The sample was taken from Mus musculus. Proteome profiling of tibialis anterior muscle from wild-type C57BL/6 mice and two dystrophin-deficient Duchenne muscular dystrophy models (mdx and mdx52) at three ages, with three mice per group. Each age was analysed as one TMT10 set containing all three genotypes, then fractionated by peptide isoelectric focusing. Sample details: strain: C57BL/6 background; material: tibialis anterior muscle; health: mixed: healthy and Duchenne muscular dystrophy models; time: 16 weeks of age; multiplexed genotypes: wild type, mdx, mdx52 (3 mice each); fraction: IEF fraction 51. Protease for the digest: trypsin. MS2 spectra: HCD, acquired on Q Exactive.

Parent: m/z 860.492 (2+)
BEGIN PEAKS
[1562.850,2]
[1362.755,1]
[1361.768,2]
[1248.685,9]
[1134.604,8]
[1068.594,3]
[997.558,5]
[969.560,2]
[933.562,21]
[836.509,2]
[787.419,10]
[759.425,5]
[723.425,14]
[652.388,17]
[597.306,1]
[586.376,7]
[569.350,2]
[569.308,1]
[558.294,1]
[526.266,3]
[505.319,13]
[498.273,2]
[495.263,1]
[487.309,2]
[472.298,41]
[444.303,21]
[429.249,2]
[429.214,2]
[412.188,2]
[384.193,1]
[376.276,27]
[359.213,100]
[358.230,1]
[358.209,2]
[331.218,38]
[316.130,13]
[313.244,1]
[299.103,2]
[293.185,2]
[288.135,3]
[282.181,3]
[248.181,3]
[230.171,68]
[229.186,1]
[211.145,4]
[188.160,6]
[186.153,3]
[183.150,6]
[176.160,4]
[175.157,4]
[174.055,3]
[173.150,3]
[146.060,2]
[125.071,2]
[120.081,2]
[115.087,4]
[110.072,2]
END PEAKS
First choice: (+229.16)-ELPW(+31.99)PLAFEK(+229.16) (0.90)
PTMs: a TMT 6/10/11-plex tag on the N-terminus, dioxidation on W4 and a TMT 6/10/11-plex tag on K10 | Molecular formula: C77[13C]8H128N14[15N]2O21 | Theoretical neutral mass: 1718.9649 Da | Explained intensity: 88% | Cleavages seen: 9 of 9
Fragment ions: [(359.213, "b1"), (230.171, "intact tag"), (472.298, "b2"), (331.218, "a1"), (376.276, "y1"), (444.303, "a2"), (933.562, "y6"), (652.388, "y3"), (723.425, "y4"), (316.130, "internal-PW(+31.99)"), (505.319, "y2"), (787.419, "b4"), (1248.685, "y8"), (1134.604, "y7-NH3"), (183.150, "internal-LP-CO"), (997.558, "b6"), (759.425, "a4"), (211.145, "internal-LP"), (282.181, "internal-PLA"), (1068.594, "b7"), (288.135, "internal-PW(+31.99)-CO"), (526.266, "internal-LPW(+31.99)P"), (120.081, "immonium F"), (569.350, "b3"), (429.214, "internal-LPW(+31.99)"), (836.509, "y5"), (969.560, "a6"), (487.309, "y2-H2O"), (1361.768, "y9"), (429.249, "internal-PLAF"), (597.306, "internal-PW(+31.99)PLA"), (558.294, "internal-PLAFE")]